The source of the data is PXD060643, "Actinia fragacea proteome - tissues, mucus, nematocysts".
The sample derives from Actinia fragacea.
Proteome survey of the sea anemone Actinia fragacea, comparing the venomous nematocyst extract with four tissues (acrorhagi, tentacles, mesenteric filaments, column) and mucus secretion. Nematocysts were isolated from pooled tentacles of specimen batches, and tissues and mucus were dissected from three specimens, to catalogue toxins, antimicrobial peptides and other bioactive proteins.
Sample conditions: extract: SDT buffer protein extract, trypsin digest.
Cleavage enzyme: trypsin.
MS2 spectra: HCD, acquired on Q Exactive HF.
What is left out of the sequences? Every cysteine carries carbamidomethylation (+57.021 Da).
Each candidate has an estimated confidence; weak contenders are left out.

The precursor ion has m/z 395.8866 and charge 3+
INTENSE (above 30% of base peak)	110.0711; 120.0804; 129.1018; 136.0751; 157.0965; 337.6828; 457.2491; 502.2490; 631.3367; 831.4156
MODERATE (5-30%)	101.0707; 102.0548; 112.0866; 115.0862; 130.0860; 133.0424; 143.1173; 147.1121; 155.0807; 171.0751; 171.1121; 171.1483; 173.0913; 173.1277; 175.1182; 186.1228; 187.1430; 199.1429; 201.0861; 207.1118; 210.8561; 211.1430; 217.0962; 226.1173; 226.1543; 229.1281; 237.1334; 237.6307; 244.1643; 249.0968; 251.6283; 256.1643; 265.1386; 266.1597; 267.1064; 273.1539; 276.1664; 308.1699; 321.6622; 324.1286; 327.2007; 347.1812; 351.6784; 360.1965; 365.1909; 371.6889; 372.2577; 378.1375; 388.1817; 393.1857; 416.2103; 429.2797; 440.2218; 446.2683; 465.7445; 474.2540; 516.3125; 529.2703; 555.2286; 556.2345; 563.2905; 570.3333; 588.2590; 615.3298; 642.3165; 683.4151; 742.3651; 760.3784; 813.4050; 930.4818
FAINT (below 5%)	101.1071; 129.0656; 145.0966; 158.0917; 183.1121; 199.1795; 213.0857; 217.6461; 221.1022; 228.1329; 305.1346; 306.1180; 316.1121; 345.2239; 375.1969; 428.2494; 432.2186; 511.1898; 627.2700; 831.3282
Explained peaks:
y1 147.1121
y2 244.1643
y3 372.2577
y4 429.2797
y5 516.3125
y6 631.3367
y7 760.3784
y8 831.4156
y8^2 416.2103
y9 930.4818
y9^2 465.7445
b2 157.0965
b3 256.1643
y1-NH3 130.0860
y2-H2O 226.1543
y7-H2O 742.3651
y7-H2O^2 371.6889
y8-H2O 813.4050
a2 129.1018
int. SGK 273.1539
int. AED 316.1121
int. GVVA 327.2007
int. DSGK 388.1817
imm. K 101.1071
imm. E 102.0548
Interpretation: VGVVAEDSGKPK - 99%
Mods: none
Molecular formula: C51H88N14O18
Intensity explained: 36%
Cleavages seen: 10 of 11
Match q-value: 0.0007
Protein: Protocadherin-like protein (LOC116305706, A0A6P8J133)
Residues: 3265-3276
Neutral mass: 1184.638 Da